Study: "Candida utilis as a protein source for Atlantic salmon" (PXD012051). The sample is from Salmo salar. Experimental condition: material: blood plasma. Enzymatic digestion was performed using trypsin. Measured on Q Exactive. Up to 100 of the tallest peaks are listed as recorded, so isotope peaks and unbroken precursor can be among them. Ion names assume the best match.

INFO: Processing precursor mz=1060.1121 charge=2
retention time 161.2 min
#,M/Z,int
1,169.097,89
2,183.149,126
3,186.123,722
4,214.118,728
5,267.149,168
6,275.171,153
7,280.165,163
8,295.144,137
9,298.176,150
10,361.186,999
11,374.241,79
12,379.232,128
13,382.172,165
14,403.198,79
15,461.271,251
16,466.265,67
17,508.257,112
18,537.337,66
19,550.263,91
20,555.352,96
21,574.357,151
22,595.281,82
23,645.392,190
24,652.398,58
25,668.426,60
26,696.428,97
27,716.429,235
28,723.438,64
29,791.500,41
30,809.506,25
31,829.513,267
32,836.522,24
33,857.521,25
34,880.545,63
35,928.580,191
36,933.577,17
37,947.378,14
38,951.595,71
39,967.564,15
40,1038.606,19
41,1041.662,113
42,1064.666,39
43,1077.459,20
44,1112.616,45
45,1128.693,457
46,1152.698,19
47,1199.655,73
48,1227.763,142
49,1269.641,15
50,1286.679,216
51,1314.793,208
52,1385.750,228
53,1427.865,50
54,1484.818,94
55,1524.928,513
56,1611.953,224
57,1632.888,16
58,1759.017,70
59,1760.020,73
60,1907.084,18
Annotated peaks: a2 186.12; b2 214.12; internal-FF-28 267.15; y3 275.17; internal-SPL-18 280.17; internal-FF 295.14; internal-SPL 298.18; b3 361.19; y4 374.24; internal-FFS 382.17; y5 461.27; b4 508.26; y6 574.36; b5 595.28; y7 645.39; y8 716.43; y9 829.51; y10 928.58; y11 1041.66; y12 1128.69; y13 1227.76; y14 1314.79; y15 1427.87; y16 1524.93; y17 1611.95; y18 1759.02; y18+i 1760.02
Proposed peptide: NVFFSPLSVSLVLAALSVGAK (very high, 99%)
Molecular formula: C100H163N23O27
Organism: Salmo salar
Likely interfering peptide: EFVNFVVSSALNFIEHLR/2 at m/z 1061.06, with y9 1112.62; y10 1199.66; y11 1286.68; y12 1385.75; y13 1484.82